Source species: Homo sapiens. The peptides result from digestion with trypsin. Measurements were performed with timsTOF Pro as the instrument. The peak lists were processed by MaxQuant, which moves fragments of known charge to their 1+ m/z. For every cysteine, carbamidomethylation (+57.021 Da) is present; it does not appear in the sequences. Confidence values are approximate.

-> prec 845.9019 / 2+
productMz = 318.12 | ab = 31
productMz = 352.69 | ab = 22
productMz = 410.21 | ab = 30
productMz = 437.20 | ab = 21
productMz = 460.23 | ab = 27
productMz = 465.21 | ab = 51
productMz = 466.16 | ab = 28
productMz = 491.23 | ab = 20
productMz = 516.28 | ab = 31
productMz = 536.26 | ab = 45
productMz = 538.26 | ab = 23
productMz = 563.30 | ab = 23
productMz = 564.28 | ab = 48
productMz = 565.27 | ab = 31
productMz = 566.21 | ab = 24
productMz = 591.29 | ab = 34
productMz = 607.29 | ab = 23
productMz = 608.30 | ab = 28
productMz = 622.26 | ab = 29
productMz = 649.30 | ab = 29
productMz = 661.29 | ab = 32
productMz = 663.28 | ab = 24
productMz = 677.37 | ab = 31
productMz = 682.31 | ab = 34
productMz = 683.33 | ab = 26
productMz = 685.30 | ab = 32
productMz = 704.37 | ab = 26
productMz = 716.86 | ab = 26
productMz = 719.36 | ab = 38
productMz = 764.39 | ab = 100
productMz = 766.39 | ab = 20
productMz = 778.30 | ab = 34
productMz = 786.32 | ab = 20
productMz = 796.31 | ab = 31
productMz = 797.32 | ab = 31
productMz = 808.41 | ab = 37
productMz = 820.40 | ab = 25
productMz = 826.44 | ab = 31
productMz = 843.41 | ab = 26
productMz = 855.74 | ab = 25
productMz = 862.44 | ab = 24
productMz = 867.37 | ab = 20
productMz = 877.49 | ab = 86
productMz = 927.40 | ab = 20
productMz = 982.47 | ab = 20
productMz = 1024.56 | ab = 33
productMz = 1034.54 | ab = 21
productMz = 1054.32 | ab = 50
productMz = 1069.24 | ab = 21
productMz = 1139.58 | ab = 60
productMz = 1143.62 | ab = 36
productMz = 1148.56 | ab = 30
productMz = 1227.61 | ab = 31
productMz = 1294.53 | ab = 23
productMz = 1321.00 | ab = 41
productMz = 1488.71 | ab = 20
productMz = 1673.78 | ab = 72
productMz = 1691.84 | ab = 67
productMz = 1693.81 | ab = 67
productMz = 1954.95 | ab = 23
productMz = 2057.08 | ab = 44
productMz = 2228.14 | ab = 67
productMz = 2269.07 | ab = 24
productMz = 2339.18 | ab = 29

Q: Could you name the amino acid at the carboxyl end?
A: Lysine, symbol K.

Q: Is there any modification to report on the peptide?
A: Nope.

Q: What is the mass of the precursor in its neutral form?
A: 1689.789 Da, which is the difference m/z − 1.00728 multiplied by 2.

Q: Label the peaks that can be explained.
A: 318.12 = b3; 465.21 = y4; 564.28 = y5; 677.37 = y6; 764.39 = y7; 796.31 = b7-H2O; 877.49 = y8; 927.40 = b8; 1024.56 = y9; 1139.58 = y10; 1488.71 = y13

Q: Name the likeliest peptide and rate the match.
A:
- TTDFSDFLSIVGCTK: 0.99

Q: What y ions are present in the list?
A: y4, y5, y6, y7, y8, y9, y10 and y13.

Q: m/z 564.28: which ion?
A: The peak at m/z 564.28 belongs to y5, i.e. the last 5 residues (VGCTK), charge 1+.